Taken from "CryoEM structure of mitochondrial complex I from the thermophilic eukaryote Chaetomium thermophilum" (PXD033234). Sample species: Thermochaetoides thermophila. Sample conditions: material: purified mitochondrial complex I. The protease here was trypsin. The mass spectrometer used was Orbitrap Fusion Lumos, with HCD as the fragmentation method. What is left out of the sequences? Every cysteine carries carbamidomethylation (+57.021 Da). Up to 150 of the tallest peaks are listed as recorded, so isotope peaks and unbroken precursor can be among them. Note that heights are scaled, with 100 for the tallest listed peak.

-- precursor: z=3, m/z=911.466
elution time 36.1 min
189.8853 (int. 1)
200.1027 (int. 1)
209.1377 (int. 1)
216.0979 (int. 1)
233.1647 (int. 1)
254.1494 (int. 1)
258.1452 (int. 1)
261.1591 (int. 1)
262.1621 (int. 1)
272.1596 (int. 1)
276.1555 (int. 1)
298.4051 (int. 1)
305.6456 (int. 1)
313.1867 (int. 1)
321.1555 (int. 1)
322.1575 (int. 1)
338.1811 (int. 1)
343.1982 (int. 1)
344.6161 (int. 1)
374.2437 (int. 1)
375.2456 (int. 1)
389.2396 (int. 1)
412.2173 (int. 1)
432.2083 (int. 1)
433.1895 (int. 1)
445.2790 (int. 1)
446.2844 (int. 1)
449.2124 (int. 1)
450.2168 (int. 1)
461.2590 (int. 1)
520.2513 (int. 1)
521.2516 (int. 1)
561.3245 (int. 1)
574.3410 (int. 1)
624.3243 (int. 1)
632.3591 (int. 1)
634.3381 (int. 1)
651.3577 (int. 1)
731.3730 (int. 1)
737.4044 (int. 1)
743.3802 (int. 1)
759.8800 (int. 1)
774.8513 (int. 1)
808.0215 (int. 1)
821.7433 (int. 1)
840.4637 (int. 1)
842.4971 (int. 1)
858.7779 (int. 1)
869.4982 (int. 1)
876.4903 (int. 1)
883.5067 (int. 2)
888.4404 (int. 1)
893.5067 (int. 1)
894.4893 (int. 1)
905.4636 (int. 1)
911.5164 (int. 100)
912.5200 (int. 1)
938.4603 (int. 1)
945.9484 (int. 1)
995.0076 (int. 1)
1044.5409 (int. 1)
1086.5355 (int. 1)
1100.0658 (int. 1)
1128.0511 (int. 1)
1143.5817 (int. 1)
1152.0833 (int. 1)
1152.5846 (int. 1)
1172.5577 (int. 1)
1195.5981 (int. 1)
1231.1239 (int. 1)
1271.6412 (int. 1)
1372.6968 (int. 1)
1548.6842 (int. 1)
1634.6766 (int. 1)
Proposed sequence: ASLASSQVLHQTHTGAGEDPLATALEK 99%
Molecular formula: C116H190N34O42
Calculated monoisotopic mass: 2731.3777 Da
Intensity explained: 5%
Taxon: Chaetomium thermophilum
Observed mass: 2731.376 Da
Order taken from the database: A1-S2, S6-Q7, H10-H13, G17-E18, P20-L21, T23-A24, E26-K27
Peaks accounted for: int(SQ) = 216.10, b3-H2O = 254.15, y2-H2O = 258.15, b3 = 272.16, y2 = 276.16, b4 = 343.20, y3 = 389.24, b5-H2O = 412.22, y5 = 561.32, y6 = 632.36, b14++ = 731.37, b15++ = 759.88, y8 = 842.50, y25+++ = 858.78, b18++ = 888.44, p-H2O+++ = 905.46, y18++ = 938.46, b19++ = 945.95, y19++ = 995.01, y20++ = 1044.54, b22++ = 1086.54, y21-NH3++ = 1100.07, b23-H2O++ = 1128.05, y11 = 1143.58, y22++ = 1152.08, y22++ 13C = 1152.58, y23++ = 1195.60, y24++ = 1231.12, y13 = 1271.64, y14 = 1372.70